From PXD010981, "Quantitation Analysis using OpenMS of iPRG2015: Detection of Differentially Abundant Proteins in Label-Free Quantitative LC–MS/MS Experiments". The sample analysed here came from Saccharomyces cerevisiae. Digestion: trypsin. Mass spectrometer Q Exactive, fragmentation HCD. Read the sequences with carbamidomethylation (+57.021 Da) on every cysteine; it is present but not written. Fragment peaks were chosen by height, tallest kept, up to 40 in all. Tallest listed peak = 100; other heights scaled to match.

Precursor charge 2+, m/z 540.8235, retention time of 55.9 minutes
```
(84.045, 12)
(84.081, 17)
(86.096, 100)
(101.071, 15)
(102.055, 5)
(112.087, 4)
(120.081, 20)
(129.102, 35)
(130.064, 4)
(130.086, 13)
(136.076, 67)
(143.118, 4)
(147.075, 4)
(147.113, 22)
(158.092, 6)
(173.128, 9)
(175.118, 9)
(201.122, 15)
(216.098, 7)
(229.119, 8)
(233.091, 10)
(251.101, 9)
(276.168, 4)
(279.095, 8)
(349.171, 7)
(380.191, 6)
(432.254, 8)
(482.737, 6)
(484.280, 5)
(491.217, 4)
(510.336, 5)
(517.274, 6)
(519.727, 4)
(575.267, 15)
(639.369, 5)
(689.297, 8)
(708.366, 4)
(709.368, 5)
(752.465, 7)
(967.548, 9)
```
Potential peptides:
#1 ISQLEHILK (confidence 0.99)
Molecular formula: C49H85N13O14
Matched intensity: 57%
Precursor neutral mass: 1079.632 Da
Stretches of unproven order: none
Interpreted peaks:
```
(84.045, 12) = Imm-E-H2O
(84.081, 17) = Imm-K-NH3
(86.096, 100) = Imm-L/I
(101.071, 15) = Imm-Q
(102.055, 5) = Imm-E
(112.087, 4) = ?
(120.081, 20) = ?
(129.102, 35) = y1-H2O
(130.064, 4) = ?
(130.086, 13) = y1-NH3
(136.076, 67) = ?
(143.118, 4) = ?
(147.075, 4) = ?
(147.113, 22) = y1
(158.092, 6) = ?
(173.128, 9) = a2
(175.118, 9) = ?
(201.122, 15) = b2
(216.098, 7) = ?
(229.119, 8) = ?
(233.091, 10) = ?
(251.101, 9) = ?
(276.168, 4) = ?
(279.095, 8) = ?
(349.171, 7) = ?
(380.191, 6) = int(LEH)
(432.254, 8) = y7-NH3++
(482.737, 6) = ?
(484.280, 5) = y8++
(491.217, 4) = ?
(510.336, 5) = y4
(517.274, 6) = ?
(519.727, 4) = ?
(575.267, 15) = ?
(639.369, 5) = y5
(689.297, 8) = ?
(708.366, 4) = b6
(709.368, 5) = ?
(752.465, 7) = y6
(967.548, 9) = y8
```